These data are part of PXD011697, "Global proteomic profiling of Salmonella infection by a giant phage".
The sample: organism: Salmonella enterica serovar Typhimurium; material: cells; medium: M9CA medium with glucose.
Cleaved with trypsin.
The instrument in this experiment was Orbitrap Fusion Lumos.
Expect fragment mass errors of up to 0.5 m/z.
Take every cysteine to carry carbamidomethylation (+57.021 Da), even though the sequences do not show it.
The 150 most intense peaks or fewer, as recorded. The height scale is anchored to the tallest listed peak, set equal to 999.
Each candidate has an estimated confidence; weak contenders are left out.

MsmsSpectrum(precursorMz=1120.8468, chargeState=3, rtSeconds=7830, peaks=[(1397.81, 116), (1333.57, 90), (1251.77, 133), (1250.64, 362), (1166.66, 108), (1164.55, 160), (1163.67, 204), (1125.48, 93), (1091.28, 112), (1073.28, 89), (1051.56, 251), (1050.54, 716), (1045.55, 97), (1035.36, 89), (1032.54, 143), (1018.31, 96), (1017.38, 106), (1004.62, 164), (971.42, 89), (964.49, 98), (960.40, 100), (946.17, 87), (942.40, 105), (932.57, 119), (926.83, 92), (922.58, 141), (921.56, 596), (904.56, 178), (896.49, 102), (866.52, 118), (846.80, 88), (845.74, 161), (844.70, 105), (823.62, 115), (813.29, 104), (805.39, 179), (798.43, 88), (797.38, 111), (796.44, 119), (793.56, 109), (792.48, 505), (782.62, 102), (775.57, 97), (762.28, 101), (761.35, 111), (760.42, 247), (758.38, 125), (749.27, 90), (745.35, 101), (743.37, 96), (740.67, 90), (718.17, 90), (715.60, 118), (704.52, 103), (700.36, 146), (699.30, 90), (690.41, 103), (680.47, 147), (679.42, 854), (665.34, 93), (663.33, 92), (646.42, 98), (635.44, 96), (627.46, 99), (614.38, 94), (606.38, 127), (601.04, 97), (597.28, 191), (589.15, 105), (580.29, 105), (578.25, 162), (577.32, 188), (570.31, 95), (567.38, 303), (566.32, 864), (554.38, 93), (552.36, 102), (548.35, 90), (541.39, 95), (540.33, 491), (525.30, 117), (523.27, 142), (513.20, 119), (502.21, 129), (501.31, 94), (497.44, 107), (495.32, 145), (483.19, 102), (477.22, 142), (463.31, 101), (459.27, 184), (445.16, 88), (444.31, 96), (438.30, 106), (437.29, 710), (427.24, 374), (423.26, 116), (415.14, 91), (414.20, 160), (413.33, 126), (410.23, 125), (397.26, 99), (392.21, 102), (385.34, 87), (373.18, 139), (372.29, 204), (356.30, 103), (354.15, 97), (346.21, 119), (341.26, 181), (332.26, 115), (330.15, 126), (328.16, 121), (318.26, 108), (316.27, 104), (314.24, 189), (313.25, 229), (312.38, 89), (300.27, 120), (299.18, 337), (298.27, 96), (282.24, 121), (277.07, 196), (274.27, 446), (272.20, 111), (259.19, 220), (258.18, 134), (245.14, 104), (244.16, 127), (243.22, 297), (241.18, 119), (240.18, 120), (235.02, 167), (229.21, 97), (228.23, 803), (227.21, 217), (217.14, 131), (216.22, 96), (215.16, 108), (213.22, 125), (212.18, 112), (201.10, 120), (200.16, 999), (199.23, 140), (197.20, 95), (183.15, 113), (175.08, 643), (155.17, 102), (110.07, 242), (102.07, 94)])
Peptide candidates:
- NIAQLGYDESEDQEELEM[Oxidation]SLEEIIEYVR	very strong, 99%
Mods: oxidation on M18 | Elemental formula: C143H222N34O57S | Theoretical neutral mass: 3359.5239 Da | Precursor mass error: -1.6 ppm | Share of listed intensity explained: 46% | Cleavages seen: 17 of 27 | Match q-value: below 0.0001 | Order not fixed by the main ion series: N1-I2, D8-E17
Interpreted peaks: y1 (175.08) | y2 (274.27) | y3 (437.29) | y4 (566.32) | y5 (679.42) | y6 (792.48) | y7 (921.56) | y8 (1050.54) | y9 (1163.67) | y10 (1250.64) | y11 (1397.81) | b2 (228.23) | b3 (299.18) | b4 (427.24) | b5 (540.33) | b6 (597.28) | b7 (760.42) | y4-H2O (548.35) | y8-H2O (1032.54) | b4-NH3 (410.23) | b5-NH3 (523.27) | b6-NH3 (580.29) | b7-NH3 (743.37) | a2 (200.16) | y3 iso1 (438.30) | b5 iso1 (541.39) | y4 iso1 (567.38) | y5 iso1 (680.47) | b7 iso1 (761.35) | y6 iso1 (793.56) | y7 iso1 (922.58) | y8 iso1 (1051.56) | y9 iso1 (1164.55) | y10 iso1 (1251.77)